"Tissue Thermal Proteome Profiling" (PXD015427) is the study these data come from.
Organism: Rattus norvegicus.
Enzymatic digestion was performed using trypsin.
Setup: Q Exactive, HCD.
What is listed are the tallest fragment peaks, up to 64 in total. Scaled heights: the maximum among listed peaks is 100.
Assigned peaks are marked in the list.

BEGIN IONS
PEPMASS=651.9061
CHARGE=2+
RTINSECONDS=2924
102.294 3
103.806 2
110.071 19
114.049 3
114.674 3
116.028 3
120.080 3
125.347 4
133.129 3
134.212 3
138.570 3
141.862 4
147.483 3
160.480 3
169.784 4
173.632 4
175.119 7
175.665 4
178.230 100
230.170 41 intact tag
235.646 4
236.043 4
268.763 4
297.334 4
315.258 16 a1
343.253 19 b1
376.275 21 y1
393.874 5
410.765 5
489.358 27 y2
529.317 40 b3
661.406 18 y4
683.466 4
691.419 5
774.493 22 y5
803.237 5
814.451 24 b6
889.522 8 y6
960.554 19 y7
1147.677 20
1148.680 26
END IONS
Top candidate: (+229.16)-IADLGDIK(+229.16) - 99%
Modified residues: a TMT 6/10/11-plex tag on the N-terminus and a TMT 6/10/11-plex tag on K8
Molecular formula: C53[13C]8H105N11[15N]2O17
Monoisotopic mass: 1301.7960 Da
Mass error: +1.2 ppm
Share of listed intensity explained: 49%
Backbone bonds with an ion: 6 of 7
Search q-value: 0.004
Observed mass: 1301.798 Da
Residues the ladder does not order: G5-D6